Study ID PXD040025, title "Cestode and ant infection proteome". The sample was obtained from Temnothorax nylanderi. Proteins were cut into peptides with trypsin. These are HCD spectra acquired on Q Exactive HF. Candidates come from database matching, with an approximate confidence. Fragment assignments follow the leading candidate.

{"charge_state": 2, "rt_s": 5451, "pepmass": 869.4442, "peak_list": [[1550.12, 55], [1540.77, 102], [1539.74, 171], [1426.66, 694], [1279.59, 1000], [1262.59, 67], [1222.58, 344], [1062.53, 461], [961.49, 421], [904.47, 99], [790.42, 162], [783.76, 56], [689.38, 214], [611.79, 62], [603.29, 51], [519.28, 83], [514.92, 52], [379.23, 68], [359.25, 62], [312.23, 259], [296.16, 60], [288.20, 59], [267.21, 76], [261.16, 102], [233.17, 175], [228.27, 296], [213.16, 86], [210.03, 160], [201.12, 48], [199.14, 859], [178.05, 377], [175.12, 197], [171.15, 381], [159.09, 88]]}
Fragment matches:
m/z 175.12: y1
m/z 288.20: y2
m/z 519.28: y4
m/z 689.38: y6
m/z 790.42: y7
m/z 904.47: y8
m/z 961.49: y9
m/z 1062.53: y10
m/z 1222.58: y11
m/z 611.79: y11(2+)
m/z 1279.59: y12
m/z 1426.66: y13
m/z 1539.74: y14
m/z 199.14: b2
m/z 312.23: b3
m/z 603.29: y11-NH3(2+)
m/z 171.15: a2
m/z 213.16: int VI
m/z 233.17: int IF-CO
m/z 261.16: int IF
First choice: VVIFGC(+57.02)TGNTGLC(+57.02)ALR [very strong, 99%]
Modifications: carbamidomethylation on C6 and carbamidomethylation on C13
Monoisotopic mass: 1736.8702 Da
Bonds covered: 12 of 15
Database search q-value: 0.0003
Order taken from the database: G11-L12, C13-A14